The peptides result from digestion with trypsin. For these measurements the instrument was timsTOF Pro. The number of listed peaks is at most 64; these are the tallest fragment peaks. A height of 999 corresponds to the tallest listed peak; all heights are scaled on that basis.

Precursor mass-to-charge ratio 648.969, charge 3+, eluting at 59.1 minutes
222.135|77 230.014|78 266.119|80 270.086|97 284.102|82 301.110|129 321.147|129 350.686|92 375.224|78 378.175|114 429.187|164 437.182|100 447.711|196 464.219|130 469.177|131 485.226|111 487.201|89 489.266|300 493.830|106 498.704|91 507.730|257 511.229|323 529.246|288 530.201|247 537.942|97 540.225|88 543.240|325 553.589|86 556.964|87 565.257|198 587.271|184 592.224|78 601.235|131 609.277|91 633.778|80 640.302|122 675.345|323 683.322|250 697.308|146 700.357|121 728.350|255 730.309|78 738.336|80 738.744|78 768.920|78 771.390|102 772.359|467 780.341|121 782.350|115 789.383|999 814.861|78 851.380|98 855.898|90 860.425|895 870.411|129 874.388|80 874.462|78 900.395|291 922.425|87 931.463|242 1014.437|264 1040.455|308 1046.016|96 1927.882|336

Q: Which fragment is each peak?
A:
- 375.224: y3
- 489.266: y4
- 675.345: y5
- 789.383: y6
- 860.425: y7
- 931.463: y8
- 609.277: y11++
- 855.898: y15++
- 429.187: b4
- 728.350: b6
- 900.395: b8
- 1014.437: b9
- 507.730: b9++
- 543.240: b10++
- 771.390: y6-H2O
- 772.359: y6-NH3
- 700.357: a6
- 530.201: int. NWND

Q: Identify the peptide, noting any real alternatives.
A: YAGHWLGDNAANWNDIK
Estimated confidence: confident, 99%
Not ruled out: n/a

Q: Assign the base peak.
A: mz=789.383; ion=y6; description=the last 6 residues (NWNDIK), charge 1+

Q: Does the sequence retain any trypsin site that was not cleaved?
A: None were missed.